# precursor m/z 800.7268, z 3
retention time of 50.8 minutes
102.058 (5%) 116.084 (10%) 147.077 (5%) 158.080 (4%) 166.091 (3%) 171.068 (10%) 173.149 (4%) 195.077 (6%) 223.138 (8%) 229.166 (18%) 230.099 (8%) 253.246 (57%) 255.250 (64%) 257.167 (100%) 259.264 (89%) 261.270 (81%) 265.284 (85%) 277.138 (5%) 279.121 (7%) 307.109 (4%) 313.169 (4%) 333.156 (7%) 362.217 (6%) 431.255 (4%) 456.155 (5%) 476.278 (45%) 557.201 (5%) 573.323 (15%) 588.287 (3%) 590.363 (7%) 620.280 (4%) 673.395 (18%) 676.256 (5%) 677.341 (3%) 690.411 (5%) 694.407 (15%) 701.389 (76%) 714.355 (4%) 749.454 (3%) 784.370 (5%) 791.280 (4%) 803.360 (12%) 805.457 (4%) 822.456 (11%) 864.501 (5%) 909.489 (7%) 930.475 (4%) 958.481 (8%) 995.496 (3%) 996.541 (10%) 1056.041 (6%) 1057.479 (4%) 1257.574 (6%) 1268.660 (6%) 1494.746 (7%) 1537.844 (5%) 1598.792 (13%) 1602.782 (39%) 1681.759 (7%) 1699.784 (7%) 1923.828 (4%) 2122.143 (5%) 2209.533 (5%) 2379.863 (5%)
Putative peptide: (tmtpro)-GNPQPC(cam)SETESSQK(tmtpro)EN
Est. probability: 99%
Could also be: none
Error: +2.7 ppm; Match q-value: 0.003; Observed mass: 2399.159 Da; Specificity: one end was not made by the enzyme
Ion assignments: 701.389 -> b(4), 476.278 -> b(2), 673.395 -> a(4), 573.323 -> b(3), 694.407 -> y(3), 822.456 -> y(4), 996.541 -> y(6), 958.481 -> b(6), 1681.759 -> y(12)-H2O, 909.489 -> y(5), 1699.784 -> y(12), 1257.574 -> b(9)-H2O, 690.411 -> QK(tmtpro)E internal, 930.475 -> a(6)

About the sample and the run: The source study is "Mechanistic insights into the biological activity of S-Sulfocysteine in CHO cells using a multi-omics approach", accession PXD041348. Derived from Cricetulus griseus. The sample: run type: fraction series; strain: CHO-K1 GS; material: cells; extract: tryptic peptides, high pH reversed-phase fraction; fraction: fraction 1. The digestion used trypsin. Source instrument: timsTOF Pro.